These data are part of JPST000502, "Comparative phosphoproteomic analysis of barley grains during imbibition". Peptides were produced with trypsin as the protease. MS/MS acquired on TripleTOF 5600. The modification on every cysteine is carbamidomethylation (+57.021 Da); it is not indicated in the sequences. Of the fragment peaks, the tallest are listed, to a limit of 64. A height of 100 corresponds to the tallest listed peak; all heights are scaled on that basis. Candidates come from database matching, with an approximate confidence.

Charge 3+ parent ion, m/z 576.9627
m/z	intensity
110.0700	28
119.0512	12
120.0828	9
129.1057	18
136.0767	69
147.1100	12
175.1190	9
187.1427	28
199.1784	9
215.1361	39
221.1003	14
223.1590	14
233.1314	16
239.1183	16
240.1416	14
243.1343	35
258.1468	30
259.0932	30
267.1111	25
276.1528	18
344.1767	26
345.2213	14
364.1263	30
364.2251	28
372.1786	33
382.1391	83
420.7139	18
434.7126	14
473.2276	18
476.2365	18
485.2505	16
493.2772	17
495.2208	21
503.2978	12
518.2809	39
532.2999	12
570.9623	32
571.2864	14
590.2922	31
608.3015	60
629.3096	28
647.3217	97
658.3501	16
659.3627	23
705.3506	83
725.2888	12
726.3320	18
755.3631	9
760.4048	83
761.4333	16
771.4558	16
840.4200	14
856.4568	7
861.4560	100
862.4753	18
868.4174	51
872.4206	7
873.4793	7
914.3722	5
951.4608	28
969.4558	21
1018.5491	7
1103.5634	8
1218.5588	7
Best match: LLHEDPYTLEEIEK
Estimated probability: 99%
Next best: none
Modifications: none | Elemental formula: C78H121N17O27 | Mass error: +2.6 ppm | Cleavages seen: 9 of 13
Peaks accounted for: {"imm. H": 110.07, "imm. Y": 136.08, "y1": 147.11, "internal-TL-CO": 187.14, "a2": 199.18, "internal-TL": 215.14, "internal-LE": 243.13, "y2-H2O": 258.15, "internal-EE": 259.09, "y2": 276.15, "b6-H2O 2+": 344.18, "b7 2+": 434.71, "b8-H2O 2+": 476.24, "b4": 493.28, "internal-LHED": 495.22, "y4": 518.28, "parent-H2O 3+": 570.96, "parent-NH3 3+": 571.29, "b5-H2O": 590.29, "b5": 608.30, "y5-H2O": 629.31, "y5": 647.32, "b6": 705.35, "y6": 760.40, "a7": 840.42, "y7": 861.46, "b7": 868.42, "b8-H2O": 951.46, "b8": 969.46, "y9-H2O": 1103.56}